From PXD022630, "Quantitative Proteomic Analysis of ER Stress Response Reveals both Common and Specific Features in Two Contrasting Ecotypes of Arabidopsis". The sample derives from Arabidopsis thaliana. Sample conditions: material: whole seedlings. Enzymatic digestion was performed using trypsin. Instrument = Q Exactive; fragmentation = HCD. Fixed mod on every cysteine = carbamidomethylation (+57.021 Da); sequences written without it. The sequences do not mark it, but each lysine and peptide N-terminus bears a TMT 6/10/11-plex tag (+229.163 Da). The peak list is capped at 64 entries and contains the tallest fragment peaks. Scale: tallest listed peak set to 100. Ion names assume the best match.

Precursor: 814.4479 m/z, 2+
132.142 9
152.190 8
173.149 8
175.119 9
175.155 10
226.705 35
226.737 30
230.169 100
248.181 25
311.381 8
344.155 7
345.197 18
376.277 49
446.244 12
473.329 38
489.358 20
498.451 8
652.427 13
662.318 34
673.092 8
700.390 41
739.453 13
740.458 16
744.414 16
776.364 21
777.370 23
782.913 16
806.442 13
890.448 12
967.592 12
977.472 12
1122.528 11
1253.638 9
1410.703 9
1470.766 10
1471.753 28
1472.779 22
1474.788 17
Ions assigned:
230.169 whole tag
345.197 b1
376.277 y1
446.244 b2
489.358 y2
652.427 y3
662.318 b4
739.453 y4
776.364 b5
1122.528 b8-NH3
Assignment: DTTDNISYIK
Chance of being right: 99%
Close rivals: n/a
Modified residues: only the fixed ones
Chemical formula: C66[13C]8H120N14[15N]2O24
Mass error: -3.6 ppm
Explained intensity: 39%
Bonds covered: 8 of 9